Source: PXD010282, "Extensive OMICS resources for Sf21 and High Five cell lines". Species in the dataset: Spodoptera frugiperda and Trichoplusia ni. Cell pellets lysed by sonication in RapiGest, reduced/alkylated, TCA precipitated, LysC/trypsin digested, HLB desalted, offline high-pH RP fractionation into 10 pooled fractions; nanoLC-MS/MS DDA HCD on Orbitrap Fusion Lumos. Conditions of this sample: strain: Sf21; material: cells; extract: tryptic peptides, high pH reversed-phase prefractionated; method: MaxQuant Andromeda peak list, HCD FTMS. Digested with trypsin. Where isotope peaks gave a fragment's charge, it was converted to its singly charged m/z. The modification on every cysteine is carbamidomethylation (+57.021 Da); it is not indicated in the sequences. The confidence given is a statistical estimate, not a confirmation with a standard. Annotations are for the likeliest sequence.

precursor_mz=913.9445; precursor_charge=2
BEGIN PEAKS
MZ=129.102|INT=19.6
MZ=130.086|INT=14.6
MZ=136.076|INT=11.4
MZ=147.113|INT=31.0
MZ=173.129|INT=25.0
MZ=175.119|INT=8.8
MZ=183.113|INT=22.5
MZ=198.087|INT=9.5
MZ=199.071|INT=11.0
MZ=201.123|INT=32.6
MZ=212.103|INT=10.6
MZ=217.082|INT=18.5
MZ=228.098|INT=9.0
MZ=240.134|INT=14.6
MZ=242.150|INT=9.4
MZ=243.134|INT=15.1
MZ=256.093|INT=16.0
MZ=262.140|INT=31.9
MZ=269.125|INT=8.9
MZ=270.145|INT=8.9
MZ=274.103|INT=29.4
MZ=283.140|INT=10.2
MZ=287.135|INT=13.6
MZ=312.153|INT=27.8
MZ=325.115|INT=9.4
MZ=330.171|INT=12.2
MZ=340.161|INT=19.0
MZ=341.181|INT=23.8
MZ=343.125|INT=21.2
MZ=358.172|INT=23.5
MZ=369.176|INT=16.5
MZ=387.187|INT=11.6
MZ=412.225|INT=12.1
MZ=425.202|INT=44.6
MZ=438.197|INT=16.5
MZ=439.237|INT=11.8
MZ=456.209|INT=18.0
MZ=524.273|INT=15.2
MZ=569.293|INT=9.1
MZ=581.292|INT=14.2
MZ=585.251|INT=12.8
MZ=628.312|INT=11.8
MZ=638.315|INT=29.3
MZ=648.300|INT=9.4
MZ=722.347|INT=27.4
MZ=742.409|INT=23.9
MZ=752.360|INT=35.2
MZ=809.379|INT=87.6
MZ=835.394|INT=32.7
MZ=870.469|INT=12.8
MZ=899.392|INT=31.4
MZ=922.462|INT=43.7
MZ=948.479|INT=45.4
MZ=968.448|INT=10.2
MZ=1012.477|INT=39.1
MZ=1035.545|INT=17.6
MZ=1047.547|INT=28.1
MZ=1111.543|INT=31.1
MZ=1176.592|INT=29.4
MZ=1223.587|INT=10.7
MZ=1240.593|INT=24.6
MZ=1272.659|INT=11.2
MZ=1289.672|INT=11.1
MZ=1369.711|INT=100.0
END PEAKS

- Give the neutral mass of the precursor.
  The value is 1825.874 Da, the product of (m/z − 1.00728) and 2.

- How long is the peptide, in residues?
  Residue count: 17.

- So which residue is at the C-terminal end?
  Lysine, K.

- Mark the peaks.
  y9-CH4SO+ (948.479); y3+ (425.202); y9+ (1012.477); y7+ (752.360); y8-CH4SO+ (835.394); b2+ (201.123); y2+ (262.140); y8+ (899.392); y10+ (1111.543); y1+ (147.113); int. SEG (274.103); y11-CH4SO+ (1176.592); y6+ (638.315); y10-CH4SO+ (1047.547); b3-H2O+ (312.153); a2+ (173.129); y11+ (1240.593); b2-H2O+ (183.113); y1-H2O+ (129.102); b5-H2O+ (456.209); b4-H2O+ (369.176); int. SEG-H2O (256.093); y4+ (524.273); y1-NH3+ (130.086); y5+ (581.292); b4+ (387.187); Y immonium (136.076); y12-CH4SO+ (1289.672); b6-H2O+ (569.293)

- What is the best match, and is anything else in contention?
  LSEGSLEVIM[Oxidation]NGGVYDK
ID confidence: high, 99%
Other possibilities: -

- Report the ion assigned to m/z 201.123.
  It is b2+ at m/z 201.123: the first 2 residues (LS), charge 1+.

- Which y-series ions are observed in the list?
  y1, y2, y3, y4, y5, y6, y7, y8, y9, y10 and y11.

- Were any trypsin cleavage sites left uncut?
  No missed cleavages.